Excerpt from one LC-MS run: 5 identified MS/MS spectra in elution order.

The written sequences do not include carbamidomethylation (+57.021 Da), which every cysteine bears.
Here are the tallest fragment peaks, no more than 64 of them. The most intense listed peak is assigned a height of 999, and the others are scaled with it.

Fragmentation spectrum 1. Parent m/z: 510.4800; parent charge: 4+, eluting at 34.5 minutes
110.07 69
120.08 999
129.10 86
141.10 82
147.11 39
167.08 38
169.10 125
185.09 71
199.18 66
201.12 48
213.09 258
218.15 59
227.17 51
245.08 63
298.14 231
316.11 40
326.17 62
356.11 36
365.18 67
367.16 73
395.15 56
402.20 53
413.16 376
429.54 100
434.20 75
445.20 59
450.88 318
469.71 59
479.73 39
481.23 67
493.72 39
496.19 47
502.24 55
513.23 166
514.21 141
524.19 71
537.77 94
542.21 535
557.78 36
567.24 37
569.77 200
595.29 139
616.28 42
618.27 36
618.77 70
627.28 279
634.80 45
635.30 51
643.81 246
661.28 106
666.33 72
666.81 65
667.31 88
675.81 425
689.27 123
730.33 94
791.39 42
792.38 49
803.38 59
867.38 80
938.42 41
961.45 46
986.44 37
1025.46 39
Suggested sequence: PAEDEFPDLSAHNNHM[+15.9949]AK
Estimated confidence: 0.90
Matched peaks: [(147.11, "y1"), (218.15, "y2"), (365.18, "y3"), (502.24, "y4"), (616.28, "y5"), (730.33, "y6"), (867.38, "y7"), (434.20, "y7++"), (938.42, "y8"), (469.71, "y8++"), (1025.46, "y9"), (513.23, "y9++"), (569.77, "y10++"), (627.28, "y11++"), (675.81, "y12++"), (450.88, "y12+++"), (169.10, "b2"), (298.14, "b3"), (413.16, "b4"), (542.21, "b5"), (689.27, "b6"), (129.10, "y1-H2O"), (201.12, "y2-NH3"), (666.33, "y6-CH4SO"), (803.38, "y7-CH4SO"), (402.20, "y7-CH4SO++"), (961.45, "y9-CH4SO"), (481.23, "y9-CH4SO++"), (537.77, "y10-CH4SO++"), (595.29, "y11-CH4SO++"), (618.27, "y11-H2O++"), (618.77, "y11-NH3++"), (643.81, "y12-CH4SO++"), (666.81, "y12-H2O++"), (524.19, "b5-H2O"), (141.10, "a2"), (514.21, "a5"), (661.28, "a6"), (185.09, "internal-PD-CO"), (213.09, "internal-PD"), (245.08, "internal-ED"), (316.11, "internal-AED"), (326.17, "internal-PDL"), (110.07, "immonium H"), (120.08, "immonium F"), (667.31, "y12-H2O++ iso1")]

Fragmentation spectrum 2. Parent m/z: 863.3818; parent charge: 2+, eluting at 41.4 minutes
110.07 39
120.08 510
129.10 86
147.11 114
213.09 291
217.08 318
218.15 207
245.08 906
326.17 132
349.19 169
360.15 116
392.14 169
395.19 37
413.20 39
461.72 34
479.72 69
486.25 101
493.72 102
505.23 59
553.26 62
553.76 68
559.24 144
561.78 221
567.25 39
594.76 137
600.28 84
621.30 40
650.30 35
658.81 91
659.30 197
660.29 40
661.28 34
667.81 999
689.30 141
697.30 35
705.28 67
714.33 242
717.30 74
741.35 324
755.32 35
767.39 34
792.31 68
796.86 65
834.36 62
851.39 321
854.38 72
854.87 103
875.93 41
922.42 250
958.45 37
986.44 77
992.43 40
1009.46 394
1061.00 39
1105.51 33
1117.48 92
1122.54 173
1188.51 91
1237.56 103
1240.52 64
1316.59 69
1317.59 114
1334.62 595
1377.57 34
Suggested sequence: DEFPDLSAHNNHMAK
Estimated confidence: 0.99
Matched peaks: [(147.11, "y1"), (218.15, "y2"), (349.19, "y3"), (486.25, "y4"), (600.28, "y5"), (714.33, "y6"), (851.39, "y7"), (922.42, "y8"), (461.72, "y8++"), (1009.46, "y9"), (505.23, "y9++"), (1122.54, "y10"), (561.78, "y10++"), (1237.56, "y11"), (1334.62, "y12"), (667.81, "y12++"), (741.35, "y13++"), (245.08, "b2"), (392.14, "b3"), (717.30, "b6"), (1240.52, "b11"), (1377.57, "b12"), (689.30, "b12++"), (129.10, "y1-H2O"), (697.30, "y6-NH3"), (834.36, "y7-NH3"), (992.43, "y9-NH3"), (1105.51, "y10-NH3"), (553.26, "y10-NH3++"), (1316.59, "y12-H2O"), (1317.59, "y12-NH3"), (658.81, "y12-H2O++"), (659.30, "y12-NH3++"), (796.86, "y14-H2O++"), (217.08, "a2"), (854.38, "prec-H2O++"), (854.87, "prec-NH3++"), (213.09, "internal-PD"), (326.17, "internal-PDL"), (360.15, "internal-FPD"), (413.20, "internal-PDLS"), (621.30, "internal-PDLSAH"), (110.07, "immonium H"), (120.08, "immonium F"), (553.76, "y10-NH3++ iso1")]

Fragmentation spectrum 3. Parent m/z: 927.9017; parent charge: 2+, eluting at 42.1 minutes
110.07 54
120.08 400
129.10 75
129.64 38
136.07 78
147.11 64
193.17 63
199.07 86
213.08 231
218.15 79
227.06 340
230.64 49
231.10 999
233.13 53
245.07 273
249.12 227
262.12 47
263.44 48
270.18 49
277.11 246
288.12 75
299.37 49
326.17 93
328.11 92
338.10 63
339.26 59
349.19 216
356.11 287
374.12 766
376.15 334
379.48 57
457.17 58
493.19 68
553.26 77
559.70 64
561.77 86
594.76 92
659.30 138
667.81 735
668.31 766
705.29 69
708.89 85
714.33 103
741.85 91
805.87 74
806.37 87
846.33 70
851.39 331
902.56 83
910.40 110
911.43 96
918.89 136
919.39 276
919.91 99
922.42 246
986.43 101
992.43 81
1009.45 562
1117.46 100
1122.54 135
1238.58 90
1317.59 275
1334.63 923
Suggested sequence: EDEFPDLSAHNNHMAK
Estimated confidence: 0.99
Matched peaks: [(147.11, "y1"), (218.15, "y2"), (349.19, "y3"), (714.33, "y6"), (851.39, "y7"), (922.42, "y8"), (1009.45, "y9"), (1122.54, "y10"), (561.77, "y10++"), (1334.63, "y12"), (667.81, "y12++"), (805.87, "y14++"), (245.07, "b2"), (374.12, "b3"), (129.10, "y1-H2O"), (992.43, "y9-NH3"), (553.26, "y10-NH3++"), (1317.59, "y12-NH3"), (659.30, "y12-NH3++"), (227.06, "b2-H2O"), (356.11, "b3-H2O"), (846.33, "b15-NH3++"), (918.89, "prec-H2O++"), (919.39, "prec-NH3++"), (213.08, "internal-PD"), (249.12, "internal-EF-CO"), (277.11, "internal-EF"), (326.17, "internal-PDL"), (110.07, "immonium H"), (120.08, "immonium F"), (668.31, "y12++ iso1"), (806.37, "y14++ iso1")]

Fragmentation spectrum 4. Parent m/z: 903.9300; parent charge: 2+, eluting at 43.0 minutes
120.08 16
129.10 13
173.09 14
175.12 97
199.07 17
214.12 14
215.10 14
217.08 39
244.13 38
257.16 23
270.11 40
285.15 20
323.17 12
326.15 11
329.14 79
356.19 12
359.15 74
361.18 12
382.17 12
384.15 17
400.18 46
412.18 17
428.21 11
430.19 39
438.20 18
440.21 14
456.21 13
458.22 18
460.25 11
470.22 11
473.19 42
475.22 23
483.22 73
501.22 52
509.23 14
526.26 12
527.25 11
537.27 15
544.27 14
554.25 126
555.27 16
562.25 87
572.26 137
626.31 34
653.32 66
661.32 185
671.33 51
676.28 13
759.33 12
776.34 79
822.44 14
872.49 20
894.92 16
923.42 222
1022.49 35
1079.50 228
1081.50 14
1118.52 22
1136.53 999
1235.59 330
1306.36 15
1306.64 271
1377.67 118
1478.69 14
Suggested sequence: GGVDTAAVGGVFDVSNADR
Estimated confidence: 0.99
Matched peaks: [(175.12, "y1"), (361.18, "y3"), (475.22, "y4"), (562.25, "y5"), (661.32, "y6"), (776.34, "y7"), (923.42, "y8"), (1022.49, "y9"), (1079.50, "y10"), (1136.53, "y11"), (1235.59, "y12"), (1306.64, "y13"), (1377.67, "y14"), (1478.69, "y15"), (214.12, "b3"), (329.14, "b4"), (430.19, "b5"), (501.22, "b6"), (572.26, "b7"), (671.33, "b8"), (759.33, "y7-NH3"), (1118.52, "y11-H2O"), (412.18, "b5-H2O"), (483.22, "b6-H2O"), (554.25, "b7-H2O"), (653.32, "b8-H2O"), (544.27, "a7"), (894.92, "prec-H2O++"), (173.09, "internal-TA"), (199.07, "internal-DT-H2O"), (215.10, "internal-VD"), (217.08, "internal-DT"), (244.13, "internal-TAA"), (285.15, "internal-AVGG"), (359.15, "internal-DTAA"), (120.08, "immonium F")]

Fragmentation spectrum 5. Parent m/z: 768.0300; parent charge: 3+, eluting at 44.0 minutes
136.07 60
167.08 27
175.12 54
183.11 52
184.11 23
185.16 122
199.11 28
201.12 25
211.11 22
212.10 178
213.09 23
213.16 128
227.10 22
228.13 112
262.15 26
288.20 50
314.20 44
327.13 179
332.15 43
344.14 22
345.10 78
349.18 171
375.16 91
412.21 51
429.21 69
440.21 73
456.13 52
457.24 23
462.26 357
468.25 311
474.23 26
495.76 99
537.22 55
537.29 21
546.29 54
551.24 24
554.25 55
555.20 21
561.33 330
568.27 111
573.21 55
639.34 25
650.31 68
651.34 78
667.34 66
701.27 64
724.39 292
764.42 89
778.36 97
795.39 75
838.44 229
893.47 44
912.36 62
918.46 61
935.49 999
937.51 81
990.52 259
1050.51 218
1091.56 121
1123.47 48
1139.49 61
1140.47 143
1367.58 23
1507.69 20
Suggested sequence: LNPDNLQGGDDLDPNYVLSSR
Estimated confidence: 0.99
Matched peaks: [(175.12, "y1"), (262.15, "y2"), (349.18, "y3"), (462.26, "y4"), (561.33, "y5"), (724.39, "y6"), (838.44, "y7"), (935.49, "y8"), (468.25, "y8++"), (1050.51, "y9"), (1507.69, "y14"), (228.13, "b2"), (440.21, "b4"), (554.25, "b5"), (667.34, "b6"), (795.39, "b7"), (1139.49, "b11"), (332.15, "y3-NH3"), (918.46, "y8-NH3"), (211.11, "b2-NH3"), (537.22, "b5-NH3"), (650.31, "b6-NH3"), (412.21, "a4"), (183.11, "internal-LS-H2O"), (184.11, "internal-NP-CO"), (185.16, "internal-VL-CO"), (201.12, "internal-LS"), (212.10, "internal-NP"), (213.09, "internal-PD"), (213.16, "internal-VL"), (327.13, "internal-NPD"), (344.14, "internal-DDL"), (345.10, "internal-GGDD"), (375.16, "internal-PNY"), (474.23, "internal-PNYV"), (136.07, "immonium Y")]

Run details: Species of origin: Homo sapiens. MS/MS fragmentation: HCD.